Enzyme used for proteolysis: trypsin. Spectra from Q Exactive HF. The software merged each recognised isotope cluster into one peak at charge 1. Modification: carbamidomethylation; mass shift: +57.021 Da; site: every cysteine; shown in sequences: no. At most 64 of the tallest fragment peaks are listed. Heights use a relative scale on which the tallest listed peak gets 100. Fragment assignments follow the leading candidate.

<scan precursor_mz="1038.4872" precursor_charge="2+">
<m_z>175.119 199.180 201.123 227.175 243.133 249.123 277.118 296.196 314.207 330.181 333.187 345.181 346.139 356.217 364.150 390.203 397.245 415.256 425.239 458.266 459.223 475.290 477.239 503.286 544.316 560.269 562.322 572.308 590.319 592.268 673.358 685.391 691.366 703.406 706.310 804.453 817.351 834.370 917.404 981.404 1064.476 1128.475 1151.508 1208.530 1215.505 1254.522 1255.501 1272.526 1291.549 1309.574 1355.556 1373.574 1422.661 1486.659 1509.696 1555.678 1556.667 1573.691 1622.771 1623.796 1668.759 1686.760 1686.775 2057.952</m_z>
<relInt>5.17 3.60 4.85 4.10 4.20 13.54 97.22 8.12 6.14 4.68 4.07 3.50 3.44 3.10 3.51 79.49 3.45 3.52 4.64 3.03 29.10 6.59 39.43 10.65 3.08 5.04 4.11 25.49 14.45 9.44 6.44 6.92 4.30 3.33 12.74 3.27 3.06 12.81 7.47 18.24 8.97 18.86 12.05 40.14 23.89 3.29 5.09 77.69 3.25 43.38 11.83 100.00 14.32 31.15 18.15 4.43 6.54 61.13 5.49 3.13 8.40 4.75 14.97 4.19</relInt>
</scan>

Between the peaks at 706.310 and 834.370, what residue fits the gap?
The interval measures 128.060 and matches glutamine (Q), residue mass 128.059.

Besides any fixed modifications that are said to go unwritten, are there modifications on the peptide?
Yes, it has oxidation on M11.

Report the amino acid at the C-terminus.
Arginine, written R.

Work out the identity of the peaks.
- 175.119: y1 +R
- 333.187: y3 +GT
- 477.239: y5 +SG
- 592.268: y6 +D
- 706.310: y7 +N
- 834.370: y8 +Q
- 981.404: y9 +M[Oxidation]
- 1128.475: y10 +F
- 1215.505: y11 +S
- 1272.526: y12 +G
- 1373.574: y13 +T
- 1486.659: y14 +L
- 1573.691: y15 +S
- 277.118: b2 +FE
- 390.203: b3 +I
- 503.286: b4 +L
- 590.319: b5 +S
- 703.406: b6 +L
- 804.453: b7 +T
- 1686.775: b15
- 817.351: y8-17
- 917.404: y9-64
- 1064.476: y10-64
- 1151.508: y11-64
- 1208.530: y12-64
- 1254.522: y12-18
- 1255.501: y12-17
- 1309.574: y13-64
- 1355.556: y13-18
- 1422.661: y14-64
- 1509.696: y15-64
- 1555.678: y15-18
- 1556.667: y15-17
- 1622.771: y16-64
- 572.308: b5-18
- 685.391: b6-18
- 1668.759: b15-18
- 249.123: a2
- 475.290: a4
- 562.322: a5
- 199.180: int IL-28
- 201.123: int LS
- 227.175: int IL
- 243.133: int EI
- 296.196: int ILS-18
- 314.207: int ILS
- 356.217: int EIL
- 415.256: int LSLT

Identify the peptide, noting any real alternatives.
- FEILSLTGSFM[Oxidation]QNDSGGTR, 99%

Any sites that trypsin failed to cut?
The peptide contains none.

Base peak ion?
It is y13 at m/z 1373.574: the last 13 residues (TGSFMQNDSGGTR), charge 1+.